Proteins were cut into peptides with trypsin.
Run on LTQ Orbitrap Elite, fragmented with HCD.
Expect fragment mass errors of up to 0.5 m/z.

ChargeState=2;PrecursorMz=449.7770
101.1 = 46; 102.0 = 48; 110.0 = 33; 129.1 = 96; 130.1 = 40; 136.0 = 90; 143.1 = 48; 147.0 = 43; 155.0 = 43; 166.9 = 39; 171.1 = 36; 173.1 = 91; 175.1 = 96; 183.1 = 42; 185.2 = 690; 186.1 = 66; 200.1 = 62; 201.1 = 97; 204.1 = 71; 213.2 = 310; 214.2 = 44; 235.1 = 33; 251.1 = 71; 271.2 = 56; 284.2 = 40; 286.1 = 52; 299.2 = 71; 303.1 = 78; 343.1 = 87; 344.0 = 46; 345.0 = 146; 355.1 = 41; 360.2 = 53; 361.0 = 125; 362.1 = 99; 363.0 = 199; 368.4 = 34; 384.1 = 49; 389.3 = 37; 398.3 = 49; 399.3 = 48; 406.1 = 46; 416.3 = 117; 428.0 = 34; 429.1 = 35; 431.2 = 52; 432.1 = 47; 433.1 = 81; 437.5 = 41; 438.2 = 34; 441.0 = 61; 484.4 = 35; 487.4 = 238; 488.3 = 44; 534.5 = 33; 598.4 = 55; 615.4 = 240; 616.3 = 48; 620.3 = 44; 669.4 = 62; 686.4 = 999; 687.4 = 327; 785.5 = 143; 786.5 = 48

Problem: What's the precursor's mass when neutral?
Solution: 897.539 Da, found by subtracting 1.00728 from the m/z and multiplying the difference by 2.

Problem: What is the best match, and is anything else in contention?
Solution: LVAQAIQR, confident, 99%

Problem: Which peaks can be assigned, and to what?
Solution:
* 175.1 = y1
* 185.2 = a2
* 213.2 = b2
* 284.2 = b3
* 286.1 = y2-NH3
* 303.1 = y2
* 398.3 = y3-H2O
* 416.3 = y3
* 487.4 = y4
* 488.3 = y4 iso1
* 598.4 = y5-NH3
* 615.4 = y5
* 616.3 = y5 iso1
* 669.4 = y6-NH3
* 686.4 = y6
* 687.4 = y6 iso1
* 785.5 = y7
* 786.5 = y7 iso1

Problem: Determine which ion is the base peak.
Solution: The peak at m/z 686.4 is y6: the last 6 residues (AQAIQR), charge 1+.

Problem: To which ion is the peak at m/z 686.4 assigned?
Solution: The peak at m/z 686.4 comes from y6, that is, the last 6 residues (AQAIQR), charge 1+.

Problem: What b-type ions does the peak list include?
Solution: b2 and b3.